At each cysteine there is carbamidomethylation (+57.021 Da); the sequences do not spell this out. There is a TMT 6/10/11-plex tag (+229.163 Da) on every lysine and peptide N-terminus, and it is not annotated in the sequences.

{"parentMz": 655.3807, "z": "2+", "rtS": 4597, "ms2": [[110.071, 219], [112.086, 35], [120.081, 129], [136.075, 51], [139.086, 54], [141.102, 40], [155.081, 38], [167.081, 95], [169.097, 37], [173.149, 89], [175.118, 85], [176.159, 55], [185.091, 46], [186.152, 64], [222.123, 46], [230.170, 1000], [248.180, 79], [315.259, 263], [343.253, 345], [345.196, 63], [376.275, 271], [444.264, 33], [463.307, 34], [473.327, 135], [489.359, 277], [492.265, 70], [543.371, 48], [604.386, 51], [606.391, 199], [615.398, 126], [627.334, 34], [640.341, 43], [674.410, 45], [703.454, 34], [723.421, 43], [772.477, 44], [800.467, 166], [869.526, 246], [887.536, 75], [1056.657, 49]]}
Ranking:
#1 LPS[Phospho]VDLK (very high, 99%)
Modified residues: phosphorylation on S3
Molecular formula: C51[13C]8H103N10[15N]2O18P
Intensity explained: 57%
Bond coverage: 5 of 6
Protein: Sodium-dependent phosphate transporter 1 (SLC20A1, Q8WUM9)
Taxon: Homo sapiens
Neutral mass: 1308.747 Da
Matched peaks:
376.275 y_1
489.359 y_2
604.386 y_3
703.454 y_4
343.253 b_1
772.477 y_5-H3PO4
869.526 y_6-H3PO4
723.421 b_5-H3PO4
315.259 a_1
606.391 prec-H3PO4^2+
230.170 whole tag

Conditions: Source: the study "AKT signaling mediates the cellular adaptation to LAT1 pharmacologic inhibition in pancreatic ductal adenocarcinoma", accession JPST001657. Source organism: Homo sapiens. Proteins were proteolysed with trypsin. Data were collected on Q Exactive.